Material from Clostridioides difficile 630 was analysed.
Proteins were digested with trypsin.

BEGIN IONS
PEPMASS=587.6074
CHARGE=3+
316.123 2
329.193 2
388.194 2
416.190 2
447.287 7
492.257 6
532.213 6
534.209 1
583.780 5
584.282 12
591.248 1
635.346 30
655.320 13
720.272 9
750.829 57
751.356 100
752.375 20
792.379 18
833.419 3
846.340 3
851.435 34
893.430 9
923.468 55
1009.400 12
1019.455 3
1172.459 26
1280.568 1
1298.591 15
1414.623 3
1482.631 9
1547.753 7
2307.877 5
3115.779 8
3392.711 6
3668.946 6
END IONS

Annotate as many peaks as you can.
y3 +PGR (329.19), y4 +Y (492.26), y5 +Y (655.32), y6 +H (792.38), y7 +T (893.43), y10 +YNQ (1298.59), y12++ +SD (750.83), y12-H2O (1482.63)

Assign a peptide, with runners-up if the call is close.
FISDYNQTHYYPGR
Estimated confidence: high
Could also be: n/a

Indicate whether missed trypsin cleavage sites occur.
No missed cleavages.

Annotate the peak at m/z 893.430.
For m/z 893.430, the assignment is y7: the last 7 residues (THYYPGR), charge 1+.